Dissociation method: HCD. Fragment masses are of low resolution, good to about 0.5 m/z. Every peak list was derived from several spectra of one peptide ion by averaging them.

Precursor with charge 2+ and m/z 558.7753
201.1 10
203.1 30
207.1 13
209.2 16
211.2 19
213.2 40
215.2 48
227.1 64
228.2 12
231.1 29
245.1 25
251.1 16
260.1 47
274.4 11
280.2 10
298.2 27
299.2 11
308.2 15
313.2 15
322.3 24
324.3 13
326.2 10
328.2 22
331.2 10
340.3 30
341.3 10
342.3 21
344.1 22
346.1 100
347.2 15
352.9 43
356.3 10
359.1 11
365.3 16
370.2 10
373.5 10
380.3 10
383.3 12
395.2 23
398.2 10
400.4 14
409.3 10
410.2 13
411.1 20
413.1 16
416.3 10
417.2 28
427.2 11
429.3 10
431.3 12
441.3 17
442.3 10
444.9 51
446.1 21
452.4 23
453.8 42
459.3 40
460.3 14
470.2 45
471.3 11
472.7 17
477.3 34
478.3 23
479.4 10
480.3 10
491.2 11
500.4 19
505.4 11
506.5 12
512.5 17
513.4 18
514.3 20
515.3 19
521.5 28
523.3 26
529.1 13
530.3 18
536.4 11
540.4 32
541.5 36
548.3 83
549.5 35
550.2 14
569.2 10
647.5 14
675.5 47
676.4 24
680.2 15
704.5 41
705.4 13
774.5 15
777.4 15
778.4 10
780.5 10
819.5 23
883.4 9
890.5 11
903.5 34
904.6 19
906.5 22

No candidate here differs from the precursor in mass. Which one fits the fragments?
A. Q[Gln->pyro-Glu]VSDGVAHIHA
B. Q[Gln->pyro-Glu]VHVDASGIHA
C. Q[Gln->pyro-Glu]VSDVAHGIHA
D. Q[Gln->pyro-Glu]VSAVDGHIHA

A fits best. b and y ion matches: 22 for A, 9 for B, 16 for C and 13 for D.

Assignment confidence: 0.99
Peak identities:
227.1 y2
340.3 y3
477.3 y4
548.3 y5
647.5 y6
704.5 y7
352.9 y7^2
819.5 y8
906.5 y9
453.8 y9^2
211.2 b2
298.2 b3
413.1 b4
470.2 b5
569.2 b6
777.4 b8
890.5 b9
209.2 y2-18
322.3 y3-18
459.3 y4-18
280.2 b3-18
395.2 b4-18
460.3 y4-18+i
471.3 b5+i
549.5 y5+i
705.4 y7+i